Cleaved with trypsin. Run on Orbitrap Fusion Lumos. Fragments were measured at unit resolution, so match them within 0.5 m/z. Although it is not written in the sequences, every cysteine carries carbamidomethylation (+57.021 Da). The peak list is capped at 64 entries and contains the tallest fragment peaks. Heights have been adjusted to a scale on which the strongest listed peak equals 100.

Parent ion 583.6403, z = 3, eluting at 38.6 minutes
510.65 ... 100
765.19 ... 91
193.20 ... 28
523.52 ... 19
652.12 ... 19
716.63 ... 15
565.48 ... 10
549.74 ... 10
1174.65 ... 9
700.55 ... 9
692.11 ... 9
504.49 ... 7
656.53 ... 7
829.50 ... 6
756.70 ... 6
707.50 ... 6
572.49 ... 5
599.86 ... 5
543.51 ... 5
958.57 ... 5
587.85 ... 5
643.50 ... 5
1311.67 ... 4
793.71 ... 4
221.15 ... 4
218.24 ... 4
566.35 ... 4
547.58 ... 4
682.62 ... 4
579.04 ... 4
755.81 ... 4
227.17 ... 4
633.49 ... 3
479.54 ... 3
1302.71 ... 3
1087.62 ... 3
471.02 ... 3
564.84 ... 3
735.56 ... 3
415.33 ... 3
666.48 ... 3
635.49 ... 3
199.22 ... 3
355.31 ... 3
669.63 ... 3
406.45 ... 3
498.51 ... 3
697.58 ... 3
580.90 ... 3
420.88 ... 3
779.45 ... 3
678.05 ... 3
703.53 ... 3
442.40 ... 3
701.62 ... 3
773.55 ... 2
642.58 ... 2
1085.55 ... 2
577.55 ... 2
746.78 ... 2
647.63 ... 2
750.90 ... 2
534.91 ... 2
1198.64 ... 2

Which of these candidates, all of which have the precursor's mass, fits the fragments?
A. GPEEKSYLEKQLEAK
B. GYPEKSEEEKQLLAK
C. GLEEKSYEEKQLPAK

The answer is GYPEKSEEEKQLLAK, option B.

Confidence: high
Labelled peaks:
193.20,a2
218.24,y2
221.15,b2
415.33,y7++
510.65,y13+++
572.49,y5
587.85,y10++
652.12,y11++
700.55,y6
701.62,y6 M+1
716.63,y12++
765.19,y13++
829.50,y7
958.57,y8
1087.62,y9
1174.65,y10
1302.71,y11